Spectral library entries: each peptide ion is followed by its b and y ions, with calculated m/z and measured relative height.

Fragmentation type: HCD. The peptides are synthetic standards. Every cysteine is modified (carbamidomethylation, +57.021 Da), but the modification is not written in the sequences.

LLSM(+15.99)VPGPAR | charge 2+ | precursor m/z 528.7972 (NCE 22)
175.119[3%] [y1]
227.175[21%] [b2]
314.207[4%] [b3]
343.209[1%] [y3]
372.197[1%] [y7 2+]
400.230[4%] [y4]
415.713[28%] [y8 2+]
461.243[9%] [b4]
472.255[12%] [y9 2+]
497.283[100%] [y5]
560.311[32%] [b5]
596.352[19%] [y6]
657.364[1%] [b6]
743.387[7%] [y7]
830.419[52%] [y8]
943.503[2%] [y9]

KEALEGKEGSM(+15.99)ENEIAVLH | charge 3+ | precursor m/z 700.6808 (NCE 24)
156.077[100%] [y1]
258.145[6%] [b2]
269.161[36%] [y2]
329.182[7%] [b3]
439.266[9%] [y4]
442.266[7%] [b4]
552.350[9%] [y5]
571.309[8%] [b5]
628.330[3%] [b6]
653.303[4%] [b12 2+]
710.325[6%] [b13 2+]
765.367[15%] [y14 2+]
774.846[16%] [b14 2+]
795.436[6%] [y7]
829.888[20%] [y15 2+]
831.388[11%] [b15 2+]
866.907[31%] [b16 2+]
886.430[14%] [y16 2+]
916.441[47%] [b17 2+]
921.949[36%] [y17 2+]
924.479[6%] [y8]
972.983[31%] [b18 2+]
986.470[45%] [y18 2+]

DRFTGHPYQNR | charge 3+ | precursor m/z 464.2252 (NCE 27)
175.119[2%] [y1]
272.135[1%] [b2]
289.162[1%] [y2]
290.646[1%] [y4 2+]
339.172[100%] [y5 2+]
357.670[20%] [b6 2+]
406.196[2%] [b7 2+]
407.701[1%] [y6 2+]
417.220[15%] [y3]
419.204[1%] [b3]
436.212[1%] [y7 2+]
486.736[1%] [y8 2+]
487.728[2%] [b8 2+]
520.251[1%] [b4]
551.757[2%] [b9 2+]
560.270[3%] [y9 2+]
577.273[23%] [b5]
580.284[22%] [y4]
608.778[2%] [b10 2+]
638.321[1%] [y10 2+]
677.337[45%] [y5]
714.332[45%] [b6]

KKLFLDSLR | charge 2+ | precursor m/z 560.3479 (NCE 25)
175.119[18%] [y1]
257.197[23%] [b2]
288.203[5%] [y2]
370.281[17%] [b3]
375.235[25%] [y3]
490.262[12%] [y4]
496.300[79%] [y8 2+]
517.350[5%] [b4]
603.346[24%] [y5]
745.461[17%] [b6]
750.414[45%] [y6]
863.499[100%] [y7]
991.594[40%] [y8]

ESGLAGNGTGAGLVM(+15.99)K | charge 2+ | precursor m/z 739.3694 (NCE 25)
147.113[8%] [y1]
217.082[2%] [b2]
274.103[23%] [b3]
294.148[27%] [y2]
387.187[16%] [b4]
393.217[20%] [y3]
458.225[16%] [b5]
506.301[2%] [y4]
515.246[5%] [b6]
546.279[6%] [y12 2+]
563.322[21%] [y5]
602.821[7%] [y13 2+]
629.289[4%] [b7]
631.332[13%] [y14 2+]
634.359[7%] [y6]
674.848[2%] [y15 2+]
691.381[30%] [y7]
787.358[4%] [b9]
792.428[15%] [y8]
849.450[45%] [y9]
963.493[26%] [y10]
1020.514[100%] [y11]
1085.522[2%] [b13]
1091.551[81%] [y12]
1184.591[4%] [b14]
1261.657[3%] [y14]
1331.626[2%] [b15]

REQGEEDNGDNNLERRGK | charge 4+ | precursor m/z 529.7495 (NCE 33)
207.608[4%] [b3 2+]
236.119[4%] [b4 2+]
286.151[36%] [b2]
379.735[5%] [y6 2+]
414.210[41%] [b3]
471.231[57%] [b4]
493.778[48%] [y8 2+]
506.241[5%] [y13 3+]
551.292[23%] [y9 2+]
579.802[100%] [y10 2+]
600.274[74%] [b5]
636.824[72%] [y11 2+]
657.295[13%] [b17 3+]
694.337[83%] [y12 2+]
729.316[21%] [b6]
758.859[45%] [y13 2+]
844.343[17%] [b7]

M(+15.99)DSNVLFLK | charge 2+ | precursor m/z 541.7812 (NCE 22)
147.113[56%] [y1]
260.197[75%] [y2]
263.070[94%] [b2]
350.102[18%] [b3]
367.234[1%] [y6 2+]
407.265[100%] [y3]
410.750[2%] [y7 2+]
464.145[10%] [b4]
520.349[78%] [y4]
563.213[39%] [b5]
619.418[21%] [y5]
676.297[19%] [b6]
733.461[30%] [y6]
820.493[70%] [y7]
823.365[14%] [b7]
935.520[28%] [y8]

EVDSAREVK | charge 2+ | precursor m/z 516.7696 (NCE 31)
147.113[30%] [y1]
246.181[31%] [y2]
452.248[16%] [y8 2+]
689.394[18%] [y6]
787.358[15%] [b7]
804.421[100%] [y7]
886.427[14%] [b8]

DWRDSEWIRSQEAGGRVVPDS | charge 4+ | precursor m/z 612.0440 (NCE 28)
106.050[16%] [y1]
318.130[18%] [y3]
643.970[3%] [b16 3+]
676.993[11%] [b17 3+]
710.016[100%] [b18 3+]
715.354[2%] [y19 3+]
729.389[3%] [y7]
730.339[6%] [b11 2+]
735.887[3%] [y14 2+]
742.366[16%] [b19 3+]
780.709[79%] [b20 3+]
786.410[6%] [y8]
789.316[4%] [b6]
794.861[11%] [b12 2+]
828.926[3%] [y15 2+]

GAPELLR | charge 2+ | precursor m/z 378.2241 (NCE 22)
129.066[4%] [b2]
175.119[1%] [y1]
226.119[1%] [b3]
288.203[1%] [y2]
314.195[100%] [y5 2+]
349.713[1%] [y6 2+]
355.161[1%] [b4]
401.287[5%] [y3]
468.245[1%] [b5]
530.330[5%] [y4]
627.382[11%] [y5]

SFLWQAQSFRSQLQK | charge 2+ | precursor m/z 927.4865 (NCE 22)
147.113[39%] [y1]
275.171[45%] [y2]
348.192[57%] [b3]
534.271[46%] [b4]
753.894[85%] [y12 2+]
790.404[54%] [b13 2+]
810.436[80%] [y13 2+]
854.434[90%] [b14 2+]
993.548[67%] [y8]
1121.606[55%] [y9]
1192.643[100%] [y10]
1579.802[88%] [b13]

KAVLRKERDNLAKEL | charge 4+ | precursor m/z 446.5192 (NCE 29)
132.102[19%] [y1]
200.139[9%] [b2]
261.145[3%] [y2]
366.224[38%] [b9 3+]
389.239[7%] [y3]
413.269[2%] [b7 2+]
460.277[9%] [y4]
465.612[5%] [b12 3+]
495.623[2%] [y12 3+]
508.311[6%] [b13 3+]
528.646[25%] [y13 3+]
548.833[6%] [b9 2+]
551.325[13%] [b14 3+]
552.325[100%] [y14 3+]
573.361[2%] [y5]
608.338[1%] [y10 2+]
662.396[7%] [b11 2+]
687.404[24%] [y6]
697.915[34%] [b12 2+]
761.962[4%] [b13 2+]

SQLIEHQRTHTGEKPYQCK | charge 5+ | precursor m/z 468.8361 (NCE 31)
147.113[15%] [y1]
216.098[65%] [b2]
307.143[20%] [y2]
348.163[61%] [y5 2+]
412.210[5%] [y6 2+]
435.202[7%] [y3]
463.573[7%] [b12 3+]
502.249[14%] [y12 3+]
505.242[11%] [y8 2+]
544.935[23%] [y13 3+]
555.766[42%] [y9 2+]
590.622[54%] [y14 3+]
598.265[21%] [y4]
633.636[100%] [y15 3+]
671.330[44%] [y16 3+]
695.318[58%] [y5]
816.899[9%] [y13 2+]

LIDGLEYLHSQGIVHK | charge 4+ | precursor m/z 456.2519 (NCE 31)
147.113[21%] [y1]
227.175[36%] [b2]
284.172[36%] [y2]
342.202[5%] [b3]
383.240[26%] [y3]
394.552[3%] [y10 3+]
399.224[30%] [b4]
453.251[73%] [y8 2+]
475.261[5%] [y12 3+]
496.324[3%] [y4]
509.793[41%] [y9 2+]
512.308[4%] [b5]
532.611[3%] [y14 3+]
553.346[17%] [y5]
571.298[11%] [b10 2+]
591.325[83%] [y10 2+]
641.350[3%] [b6]
655.846[100%] [y11 2+]
681.404[7%] [y6]
712.388[16%] [y12 2+]
740.899[21%] [y13 2+]
768.436[39%] [y7]
798.412[25%] [y14 2+]
905.495[25%] [y8]
1018.579[5%] [y9]